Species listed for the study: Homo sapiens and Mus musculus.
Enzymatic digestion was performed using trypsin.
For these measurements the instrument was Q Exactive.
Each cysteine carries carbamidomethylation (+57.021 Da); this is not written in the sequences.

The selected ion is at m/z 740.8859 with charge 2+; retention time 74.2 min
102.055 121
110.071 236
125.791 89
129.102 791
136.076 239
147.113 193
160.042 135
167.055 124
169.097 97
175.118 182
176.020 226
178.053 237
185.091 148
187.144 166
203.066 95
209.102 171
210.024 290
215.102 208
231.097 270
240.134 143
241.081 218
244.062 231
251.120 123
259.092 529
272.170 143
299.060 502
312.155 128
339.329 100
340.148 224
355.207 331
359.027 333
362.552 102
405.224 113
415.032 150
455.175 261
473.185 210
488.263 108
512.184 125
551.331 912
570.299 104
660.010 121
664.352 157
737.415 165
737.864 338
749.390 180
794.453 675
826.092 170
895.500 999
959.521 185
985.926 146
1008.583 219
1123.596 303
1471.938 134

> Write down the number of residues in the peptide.
14 residues.

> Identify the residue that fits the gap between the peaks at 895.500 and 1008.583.
That is a gap of 113.083, so it matches leucine or isoleucine (L/I) (residue mass 113.084).

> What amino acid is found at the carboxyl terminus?
Lysine, written K.

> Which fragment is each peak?
147.113 = y1 +K | 355.207 = y3 +HA | 551.331 = y5 +PV | 794.453 = y8 +GSV | 895.500 = y9 +T | 1008.583 = y10 +L | 1123.596 = y11 +D | 259.092 = b2 +EE | 473.185 = b4 +VD | 129.102 = y1-18 | 241.081 = b2-18 | 340.148 = b3-18 | 455.175 = b4-18 | 102.055 = a1 | 231.097 = a2 | 209.102 = internal-HA | 215.102 = internal-VD | 405.224 = internal-PVHA | 110.071 = imm. H

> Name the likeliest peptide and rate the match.
EEVDLTGSVPVHAK [99%]